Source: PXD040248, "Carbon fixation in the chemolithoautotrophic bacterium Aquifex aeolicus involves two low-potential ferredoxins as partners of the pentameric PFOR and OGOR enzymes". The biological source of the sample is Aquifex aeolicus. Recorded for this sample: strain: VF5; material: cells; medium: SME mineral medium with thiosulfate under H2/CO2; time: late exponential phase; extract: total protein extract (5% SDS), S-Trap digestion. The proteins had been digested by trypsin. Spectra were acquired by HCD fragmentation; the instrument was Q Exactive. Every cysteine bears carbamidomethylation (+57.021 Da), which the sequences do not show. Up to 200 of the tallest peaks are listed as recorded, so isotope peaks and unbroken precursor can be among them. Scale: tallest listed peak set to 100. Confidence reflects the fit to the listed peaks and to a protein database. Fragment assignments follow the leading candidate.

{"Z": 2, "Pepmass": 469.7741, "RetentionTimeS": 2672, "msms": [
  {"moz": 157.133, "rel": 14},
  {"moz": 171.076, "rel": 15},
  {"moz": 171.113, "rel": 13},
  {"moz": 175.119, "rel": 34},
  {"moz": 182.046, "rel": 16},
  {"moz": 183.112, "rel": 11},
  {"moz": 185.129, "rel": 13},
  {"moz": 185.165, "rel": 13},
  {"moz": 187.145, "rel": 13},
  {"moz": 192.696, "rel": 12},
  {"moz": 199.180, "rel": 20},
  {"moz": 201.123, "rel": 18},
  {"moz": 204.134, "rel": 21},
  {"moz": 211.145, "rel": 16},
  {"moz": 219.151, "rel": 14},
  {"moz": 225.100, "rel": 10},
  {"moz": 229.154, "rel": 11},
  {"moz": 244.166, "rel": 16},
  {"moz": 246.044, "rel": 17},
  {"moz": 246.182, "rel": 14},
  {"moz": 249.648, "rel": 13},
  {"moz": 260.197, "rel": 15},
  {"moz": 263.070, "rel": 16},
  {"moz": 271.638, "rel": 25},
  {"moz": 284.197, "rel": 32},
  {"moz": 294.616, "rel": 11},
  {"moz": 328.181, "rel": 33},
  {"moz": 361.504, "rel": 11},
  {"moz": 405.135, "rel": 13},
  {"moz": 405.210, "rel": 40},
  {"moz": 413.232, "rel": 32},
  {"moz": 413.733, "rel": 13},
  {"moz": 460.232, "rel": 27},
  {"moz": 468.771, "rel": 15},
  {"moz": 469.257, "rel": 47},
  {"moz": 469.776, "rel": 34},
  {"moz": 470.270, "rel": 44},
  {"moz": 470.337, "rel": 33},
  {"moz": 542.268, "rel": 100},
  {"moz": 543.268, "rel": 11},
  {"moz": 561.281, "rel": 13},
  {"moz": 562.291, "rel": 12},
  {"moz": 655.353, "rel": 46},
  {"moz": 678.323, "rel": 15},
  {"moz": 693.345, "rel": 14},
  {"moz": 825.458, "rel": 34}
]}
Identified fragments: y1 (175.12); y3 (405.21); y4 (542.27); y4 2+ (271.64); y5 (655.35); y5 2+ (328.18); y7 (825.46); y7 2+ (413.23); b2 (171.11); b3 (284.20); precursor 2+ (469.78); y7 2+ iso1 (413.73); y4 iso1 (543.27)
Top hit: LGLLHTER
Match confidence: 0.99
Elemental formula: C41H71N13O12
Calculated monoisotopic mass: 937.5345 Da
Precursor mass error: -0.9 ppm
Bonds covered: 6 of 7
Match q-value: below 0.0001
Taxon: Aquifex aeolicus
Measured neutral mass: 937.534 Da
Order not shown by the fragments: T6-E7